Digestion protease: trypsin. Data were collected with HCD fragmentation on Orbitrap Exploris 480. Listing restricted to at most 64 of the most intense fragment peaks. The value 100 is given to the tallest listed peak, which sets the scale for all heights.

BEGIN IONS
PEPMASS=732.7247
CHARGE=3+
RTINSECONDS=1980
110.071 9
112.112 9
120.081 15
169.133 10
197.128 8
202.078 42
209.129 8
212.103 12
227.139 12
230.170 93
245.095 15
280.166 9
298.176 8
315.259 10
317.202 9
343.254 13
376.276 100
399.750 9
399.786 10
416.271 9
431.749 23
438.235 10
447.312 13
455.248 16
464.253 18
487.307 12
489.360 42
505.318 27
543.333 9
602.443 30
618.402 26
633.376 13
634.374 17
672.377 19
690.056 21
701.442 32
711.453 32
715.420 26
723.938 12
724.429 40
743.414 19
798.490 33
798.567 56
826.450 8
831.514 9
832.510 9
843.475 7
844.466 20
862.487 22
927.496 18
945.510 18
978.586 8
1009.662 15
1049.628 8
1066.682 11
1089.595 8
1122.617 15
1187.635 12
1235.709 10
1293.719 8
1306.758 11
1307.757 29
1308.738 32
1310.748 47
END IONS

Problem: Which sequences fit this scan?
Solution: (tmt)-AIEEATTLEM(ox)PM(ox)LEK(tmt) [98%]

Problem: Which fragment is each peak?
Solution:
| m/z | ion |
|---|---|
| 230.170 | intact tag |
| 376.276 | y1 |
| 399.750 | y5-64^2+ |
| 431.749 | y5^2+ |
| 487.307 | y2-18 |
| 505.318 | y2 |
| 543.333 | b3 |
| 618.402 | y3 |
| 672.377 | b4 |
| 701.442 | y4-64 |
| 715.420 | a5 |
| 743.414 | b5 |
| 798.490 | y5-64 |
| 826.450 | b6-18 |
| 844.466 | b6 |
| 862.487 | y5 |
| 927.496 | b7-18 |
| 945.510 | b7 |
| 1187.635 | b9 |

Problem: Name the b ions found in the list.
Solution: b3, b4, b5, b6, b7 and b9.